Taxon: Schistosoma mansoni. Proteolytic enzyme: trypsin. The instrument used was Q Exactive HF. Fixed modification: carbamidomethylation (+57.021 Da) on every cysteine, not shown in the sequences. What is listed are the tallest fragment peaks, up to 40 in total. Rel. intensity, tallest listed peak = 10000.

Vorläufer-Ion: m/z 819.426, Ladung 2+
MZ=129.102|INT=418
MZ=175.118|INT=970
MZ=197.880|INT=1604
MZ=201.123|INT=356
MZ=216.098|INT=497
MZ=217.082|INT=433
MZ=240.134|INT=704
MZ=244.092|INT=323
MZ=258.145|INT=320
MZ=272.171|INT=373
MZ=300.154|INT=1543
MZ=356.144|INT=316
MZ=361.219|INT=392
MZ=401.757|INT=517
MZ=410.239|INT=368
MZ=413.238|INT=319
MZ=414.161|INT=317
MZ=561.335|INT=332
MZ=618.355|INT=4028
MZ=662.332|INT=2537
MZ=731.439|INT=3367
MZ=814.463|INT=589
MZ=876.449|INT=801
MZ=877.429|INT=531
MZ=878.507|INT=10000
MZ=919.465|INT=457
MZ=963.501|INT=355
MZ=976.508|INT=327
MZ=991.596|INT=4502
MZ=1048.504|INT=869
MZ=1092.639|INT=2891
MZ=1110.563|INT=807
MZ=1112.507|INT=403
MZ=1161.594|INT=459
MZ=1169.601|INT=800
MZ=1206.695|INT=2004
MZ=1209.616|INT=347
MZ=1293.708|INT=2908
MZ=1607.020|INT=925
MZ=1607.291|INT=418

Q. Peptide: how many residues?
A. Residue count: 15.

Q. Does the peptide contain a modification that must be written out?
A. None to report.

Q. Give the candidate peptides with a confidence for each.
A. TDQSNTLFIGSISVR
Confidence: almost certain
Alternatives: none in contention

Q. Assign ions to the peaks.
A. 175.118: y1; 201.123: int(SI); 216.098: int(QS); 217.082: b2; 244.092: int(DQ); 361.219: y3; 414.161: b4-18; 561.335: y5; 618.355: y6; 731.439: y7; 878.507: y8; 991.596: y9; 1092.639: y10; 1293.708: y12
Probably mixed in: ASVVAVFSTLPTTESK (2+, m/z 818.94): 258.145: b3; 662.332: y6; 963.501: y9; 1110.563: y10